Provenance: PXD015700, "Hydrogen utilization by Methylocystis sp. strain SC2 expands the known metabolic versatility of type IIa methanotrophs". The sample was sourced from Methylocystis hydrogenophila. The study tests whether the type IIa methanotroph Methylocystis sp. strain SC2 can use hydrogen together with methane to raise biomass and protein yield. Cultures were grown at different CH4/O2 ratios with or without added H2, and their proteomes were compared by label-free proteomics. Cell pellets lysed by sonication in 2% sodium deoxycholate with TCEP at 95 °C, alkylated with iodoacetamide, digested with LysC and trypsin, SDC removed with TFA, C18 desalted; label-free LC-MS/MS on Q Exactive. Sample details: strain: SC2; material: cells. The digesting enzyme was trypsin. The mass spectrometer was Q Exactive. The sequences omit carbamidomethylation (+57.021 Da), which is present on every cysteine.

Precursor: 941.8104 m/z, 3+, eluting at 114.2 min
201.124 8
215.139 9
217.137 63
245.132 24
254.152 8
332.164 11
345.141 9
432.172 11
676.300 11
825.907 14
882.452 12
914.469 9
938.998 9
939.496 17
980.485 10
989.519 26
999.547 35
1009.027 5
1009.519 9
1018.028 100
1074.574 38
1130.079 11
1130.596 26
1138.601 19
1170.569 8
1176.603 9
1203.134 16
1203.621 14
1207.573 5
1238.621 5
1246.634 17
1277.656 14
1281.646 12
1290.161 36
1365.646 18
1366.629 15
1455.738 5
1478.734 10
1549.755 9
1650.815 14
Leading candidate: MLSSEQIGTLITALGTGVGRDEFNADK, probability 99%
Mass error: -0.9 ppm
Share of listed intensity explained: 77%
Backbone bonds with an ion: 15 of 26
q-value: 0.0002
Protein match: DNA gyrase subunit B (gyrB_2, A0A9W6GW22)
Annotation: internal LS = 201.124, internal TL = 215.139, a2 = 217.137, b2 = 245.132, b3 = 332.164, internal SEQ = 345.141, internal SSEQ = 432.172, b6 = 676.300, y16^2 = 825.907, y17^2 = 882.452, y18^2 = 938.998, y18^2 13C = 939.496, y19^2 = 989.519, y20-18^2 = 1009.027, y20-17^2 = 1009.519, y20^2 = 1018.028, y21^2 = 1074.574, y22-17^2 = 1130.079, y22^2 = 1138.601, y23^2 = 1203.134, y11 = 1207.573, y24^2 = 1246.634, b25^2 = 1281.646, y25^2 = 1290.161, y13 = 1365.646, y14 = 1478.734, y15 = 1549.755, y16 = 1650.815